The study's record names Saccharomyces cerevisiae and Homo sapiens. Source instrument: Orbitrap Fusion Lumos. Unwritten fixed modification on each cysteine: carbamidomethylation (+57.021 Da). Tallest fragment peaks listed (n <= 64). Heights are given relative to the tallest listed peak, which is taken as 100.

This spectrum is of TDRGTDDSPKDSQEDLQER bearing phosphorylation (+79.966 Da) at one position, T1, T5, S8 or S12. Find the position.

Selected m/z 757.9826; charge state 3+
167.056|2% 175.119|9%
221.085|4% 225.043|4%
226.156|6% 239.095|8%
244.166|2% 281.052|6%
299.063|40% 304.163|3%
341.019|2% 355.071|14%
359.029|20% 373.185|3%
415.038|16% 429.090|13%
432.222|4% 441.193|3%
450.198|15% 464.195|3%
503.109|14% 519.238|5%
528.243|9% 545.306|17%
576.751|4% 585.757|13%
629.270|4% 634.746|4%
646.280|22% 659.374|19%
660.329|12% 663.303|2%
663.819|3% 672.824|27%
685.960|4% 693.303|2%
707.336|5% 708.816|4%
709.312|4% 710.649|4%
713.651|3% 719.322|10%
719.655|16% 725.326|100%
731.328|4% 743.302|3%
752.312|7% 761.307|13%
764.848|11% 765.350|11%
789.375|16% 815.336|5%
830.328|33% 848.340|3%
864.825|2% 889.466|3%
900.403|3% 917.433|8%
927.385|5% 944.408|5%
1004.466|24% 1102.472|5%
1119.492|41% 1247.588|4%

Fits S8, not T5: b6 at 646.280 and b7 at 761.307. Looking at y11^2+ at 672.824, y8 at 1004.466 and y9 at 1119.492, the match is with S8, not with S12. The signal assigned to b3 at 373.185, b6 at 646.280 and b7 at 761.307 is compatible with S8 and not with T1. site: S8 | peptide: TDRGTDDS[+79.9663]PKDSQEDLQER.

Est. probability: 0.99
Fragment matches:
175.119: y1 +R
304.163: y2 +E
432.222: y3 +Q
545.306: y4 +L
660.329: y5 +D
789.375: y6 +E
917.433: y7 +Q
1004.466: y8 +S
1119.492: y9 +D
1247.588: y10 +K
672.824: y11^2+ +P
685.960: y17^3+
373.185: b3 +TDR
646.280: b6 +GTD
761.307: b7 +D
634.746: b11^2+
900.403: y7-NH3
1102.472: y9-NH3
663.819: y11-H2O^2+
707.336: y12-H3PO4^2+
764.848: y13-H3PO4^2+
743.302: b7-H2O
830.328: b8-H3PO4
927.385: b9-H3PO4
464.195: b9-H3PO4^2+
528.243: b10-H3PO4^2+
585.757: b11-H3PO4^2+
693.303: b13-H3PO4^2+
815.336: b15-H3PO4^2+
725.326: precursor-H3PO4^3+
752.312: precursor-NH3^3+
226.156: int PK
765.350: y13-H3PO4^2+ isotope